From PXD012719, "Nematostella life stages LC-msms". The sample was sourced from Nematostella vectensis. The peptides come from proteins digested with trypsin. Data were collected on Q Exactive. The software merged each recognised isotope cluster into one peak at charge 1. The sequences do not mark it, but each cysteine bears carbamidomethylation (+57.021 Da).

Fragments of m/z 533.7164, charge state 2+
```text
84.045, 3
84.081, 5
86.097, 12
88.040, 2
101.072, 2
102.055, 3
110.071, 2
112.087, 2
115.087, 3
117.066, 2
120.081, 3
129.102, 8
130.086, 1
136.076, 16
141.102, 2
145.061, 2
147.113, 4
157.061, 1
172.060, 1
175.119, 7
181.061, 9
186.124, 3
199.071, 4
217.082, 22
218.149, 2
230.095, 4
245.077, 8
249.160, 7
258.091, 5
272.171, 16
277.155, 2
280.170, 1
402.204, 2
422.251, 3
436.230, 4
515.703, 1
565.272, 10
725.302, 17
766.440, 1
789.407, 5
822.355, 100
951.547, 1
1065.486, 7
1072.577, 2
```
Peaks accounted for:
y1 +R: 175.119
y3 +NF: 436.230
y4 +E: 565.272
y5 +C: 725.302
y6 +P: 822.355
b2 +DE: 245.077
a1: 88.040
a2: 217.082
internal PC-CO: 230.095
internal PC: 258.091
Imm-E-H2O: 84.045
Imm-E: 102.055
Imm-R-NH3: 112.087
Imm-F: 120.081
Hits:
  DEPCENFR, 0.99
Modifications: only the fixed ones | Formula: C43H63N13O17S | Error: -0.3 ppm | Bond coverage: 5 of 7 | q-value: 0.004